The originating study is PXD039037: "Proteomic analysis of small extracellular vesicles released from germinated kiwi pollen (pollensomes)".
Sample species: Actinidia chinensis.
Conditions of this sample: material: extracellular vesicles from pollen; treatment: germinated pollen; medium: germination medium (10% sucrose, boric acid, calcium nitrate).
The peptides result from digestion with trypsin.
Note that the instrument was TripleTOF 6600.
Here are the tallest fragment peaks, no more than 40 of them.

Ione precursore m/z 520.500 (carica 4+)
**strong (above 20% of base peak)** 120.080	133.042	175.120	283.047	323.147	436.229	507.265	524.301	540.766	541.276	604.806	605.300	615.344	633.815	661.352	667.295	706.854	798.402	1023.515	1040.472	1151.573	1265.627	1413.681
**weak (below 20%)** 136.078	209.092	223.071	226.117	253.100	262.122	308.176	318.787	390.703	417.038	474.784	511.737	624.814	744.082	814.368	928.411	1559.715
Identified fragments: 175.120 is y1 +R, 661.352 is y6, 798.402 is y7 +H, 1023.515 is y9 +PQ, 540.766 is y10^2 +G, 1151.573 is y11 +A, 604.806 is y12^2 +G, 1265.627 is y13 +G, 706.854 is y14^2 +F, 323.147 is b3 +NHA, 436.229 is b4 +L, 507.265 is b5 +A, 667.295 is b6 +C[+57.0215], 814.368 is b7 +F, 928.411 is b9 +GG, 226.117 is int. PQ, 120.080 is F immonium, 133.042 is C(cam) immonium
Match: NHALAC[+57.0215]FGGAGPQHAC[+57.0215]AIAR (very strong)
Matched intensity: 67%
Backbone bonds with an ion: 12 of 19
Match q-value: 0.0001
Neutral mass: 2077.971 Da
Residues the ladder does not order: N1-A3, P12-Q13, A15-A19